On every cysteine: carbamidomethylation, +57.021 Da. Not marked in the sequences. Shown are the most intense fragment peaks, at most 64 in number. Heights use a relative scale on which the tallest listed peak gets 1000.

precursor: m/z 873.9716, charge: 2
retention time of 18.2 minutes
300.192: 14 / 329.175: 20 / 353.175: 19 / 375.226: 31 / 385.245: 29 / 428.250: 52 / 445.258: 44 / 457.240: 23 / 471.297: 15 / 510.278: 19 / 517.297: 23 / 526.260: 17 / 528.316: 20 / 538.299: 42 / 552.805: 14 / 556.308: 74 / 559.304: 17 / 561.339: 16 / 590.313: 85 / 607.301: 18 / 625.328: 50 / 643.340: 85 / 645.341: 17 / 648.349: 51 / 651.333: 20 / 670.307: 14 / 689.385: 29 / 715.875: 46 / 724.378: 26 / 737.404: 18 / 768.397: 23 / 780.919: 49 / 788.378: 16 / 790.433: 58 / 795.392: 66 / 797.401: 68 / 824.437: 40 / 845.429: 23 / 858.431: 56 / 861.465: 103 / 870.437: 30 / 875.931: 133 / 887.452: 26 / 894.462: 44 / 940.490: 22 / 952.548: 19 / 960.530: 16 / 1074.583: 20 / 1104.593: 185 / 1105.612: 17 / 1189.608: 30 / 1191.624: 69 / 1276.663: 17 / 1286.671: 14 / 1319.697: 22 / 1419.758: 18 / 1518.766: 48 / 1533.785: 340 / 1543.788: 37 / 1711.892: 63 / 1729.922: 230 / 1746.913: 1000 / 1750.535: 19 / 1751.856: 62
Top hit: VSLQQSPLVM(ox)SSVVEK (0.99)
Elemental formula: C75H131N19O26S
Precursor error: +3.0 ppm
Precursor neutral mass: 1745.929 Da
Identified fragments: 1104.593 -> y10, 643.340 -> b6, 556.308 -> b5, 1191.624 -> y11, 795.392 -> y7, 428.250 -> b4, 648.349 -> y6, 625.328 -> b6-H2O, 780.919 -> y14++, 894.462 -> y8, 538.299 -> b5-H2O, 824.437 -> y15++, 1543.788 -> y14-NH3, 375.226 -> y3, 724.378 -> y13++, 457.240 -> internal SLQQ, 1319.697 -> y12, 651.333 -> y12-H2O++, 528.316 -> a5, 952.548 -> b9, 300.192 -> b3, 552.805 -> y10++

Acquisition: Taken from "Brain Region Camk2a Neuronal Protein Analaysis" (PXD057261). Biological source: Mus musculus. Recorded for this sample: extract: BONCAT-labelled protein enrichment (DBCO beads). Proteolysis was carried out with trypsin. Which instrument? timsTOF Pro.